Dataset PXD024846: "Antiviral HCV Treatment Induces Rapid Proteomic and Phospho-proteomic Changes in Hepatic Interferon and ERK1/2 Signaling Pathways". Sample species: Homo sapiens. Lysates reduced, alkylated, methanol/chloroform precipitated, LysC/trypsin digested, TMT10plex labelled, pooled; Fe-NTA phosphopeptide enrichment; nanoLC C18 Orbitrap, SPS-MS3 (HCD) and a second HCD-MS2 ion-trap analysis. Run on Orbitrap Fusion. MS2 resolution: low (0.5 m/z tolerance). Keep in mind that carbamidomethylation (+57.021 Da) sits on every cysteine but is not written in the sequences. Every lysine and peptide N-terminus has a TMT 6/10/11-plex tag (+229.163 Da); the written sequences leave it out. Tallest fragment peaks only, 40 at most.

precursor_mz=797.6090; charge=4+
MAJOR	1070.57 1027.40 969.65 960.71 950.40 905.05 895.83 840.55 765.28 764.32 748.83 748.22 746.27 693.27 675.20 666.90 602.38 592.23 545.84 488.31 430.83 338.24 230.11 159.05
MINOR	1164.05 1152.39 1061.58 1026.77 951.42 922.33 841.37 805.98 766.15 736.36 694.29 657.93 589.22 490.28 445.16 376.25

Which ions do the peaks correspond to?
764.32 b5
159.05 Imm-W
1070.57 y16-98^2
488.31 y6^2
905.05 y13-98^2
666.90 y9^2
602.38 y8^2
748.83 y10^2
693.27 b4
840.55 y12-98^2
545.84 y7^2
765.28 b5 isotope
430.83 y5^2
969.65 y14-98^2
592.23 b3
675.20 b4-18
1027.40 y15-98^2
950.40 b6
445.16 b2
694.29 b4 isotope
1152.39 b8
376.25 y1
490.28 y2
589.22 y3
951.42 b6 isotope
736.36 a5
805.98 y11^2

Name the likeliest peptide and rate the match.
NTFTAWSDEES(ph)DYEIDDRDVNK (very high)